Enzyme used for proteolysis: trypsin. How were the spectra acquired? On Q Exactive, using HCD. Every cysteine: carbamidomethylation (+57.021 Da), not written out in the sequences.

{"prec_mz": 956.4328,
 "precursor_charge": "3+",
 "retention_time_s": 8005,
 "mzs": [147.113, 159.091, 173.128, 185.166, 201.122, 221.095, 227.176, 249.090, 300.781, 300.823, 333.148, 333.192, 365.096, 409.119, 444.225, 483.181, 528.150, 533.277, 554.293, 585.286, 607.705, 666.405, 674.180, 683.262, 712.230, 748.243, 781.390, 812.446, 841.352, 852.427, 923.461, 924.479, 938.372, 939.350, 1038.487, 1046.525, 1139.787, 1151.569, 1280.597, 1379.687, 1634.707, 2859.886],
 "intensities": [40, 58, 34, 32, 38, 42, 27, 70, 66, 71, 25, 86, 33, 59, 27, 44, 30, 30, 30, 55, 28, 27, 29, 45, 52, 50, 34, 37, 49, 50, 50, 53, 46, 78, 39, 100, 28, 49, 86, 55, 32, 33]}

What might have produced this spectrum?
1. M[+15.9949]TCM[+15.9949]GYPGTTLDKVELDAATFAEWK 0.99

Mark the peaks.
[(147.113, "y1"), (159.091, "immonium W"), (221.095, "a2"), (249.090, "b2"), (333.192, "y2"), (365.096, "internal CM[+15.9949]G"), (409.119, "b3"), (444.225, "y3-18"), (533.277, "y4"), (585.286, "internal PGTTLD"), (781.390, "y6"), (852.427, "y7"), (923.461, "y8"), (1038.487, "y9"), (1046.525, "y19^2+"), (1151.569, "y10"), (1280.597, "y11"), (1379.687, "y12")]

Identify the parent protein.
Alpha-N-acetylgalactosaminidase (Naga, Q66H12), residues 125 to 149 (not unique: other genes encoding it, 1).

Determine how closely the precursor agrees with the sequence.
Against the calculated m/z of 956.4361, the error is -3.4 ppm.

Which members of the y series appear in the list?
y1, y2, y4, y6, y7, y8, y9, y10, y11, y12 and y19.

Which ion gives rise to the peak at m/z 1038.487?
The peak at m/z 1038.487 comes from y9, that is, the last 9 residues (DAATFAEWK), charge 1+.